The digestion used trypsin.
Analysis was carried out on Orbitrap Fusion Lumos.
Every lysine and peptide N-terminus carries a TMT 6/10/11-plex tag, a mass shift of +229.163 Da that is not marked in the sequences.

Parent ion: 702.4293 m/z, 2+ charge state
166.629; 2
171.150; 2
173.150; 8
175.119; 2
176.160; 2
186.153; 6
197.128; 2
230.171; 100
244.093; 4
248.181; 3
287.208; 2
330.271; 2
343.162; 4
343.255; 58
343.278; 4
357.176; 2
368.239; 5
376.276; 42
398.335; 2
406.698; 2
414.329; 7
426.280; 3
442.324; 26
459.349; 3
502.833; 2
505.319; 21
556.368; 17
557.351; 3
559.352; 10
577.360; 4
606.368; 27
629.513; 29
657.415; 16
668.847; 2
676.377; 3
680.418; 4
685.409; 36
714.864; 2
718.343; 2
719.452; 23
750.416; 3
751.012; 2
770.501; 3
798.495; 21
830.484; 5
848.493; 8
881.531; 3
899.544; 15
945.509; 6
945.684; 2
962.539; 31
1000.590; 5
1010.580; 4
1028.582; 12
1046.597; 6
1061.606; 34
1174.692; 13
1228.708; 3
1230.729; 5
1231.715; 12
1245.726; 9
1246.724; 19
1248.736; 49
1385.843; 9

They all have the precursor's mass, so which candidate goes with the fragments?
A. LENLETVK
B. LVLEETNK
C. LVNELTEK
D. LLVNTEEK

Pick C, LVNELTEK.

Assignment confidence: 99%
Fragment assignments: 376.276 y1, 505.319 y2, 606.368 y3, 719.452 y4, 848.493 y5, 962.539 y6, 1061.606 y7, 343.255 b1, 442.324 b2, 556.368 b3, 685.409 b4, 798.495 b5, 899.544 b6, 1028.582 b7, 830.484 y5-H2O, 945.509 y6-NH3, 881.531 b6-H2O, 1010.580 b7-H2O, 414.329 a2, 657.415 a4, 770.501 a5, 1000.590 a7, 244.093 int. NE, 343.162 int. VNE, 357.176 int. NEL, 230.171 intact tag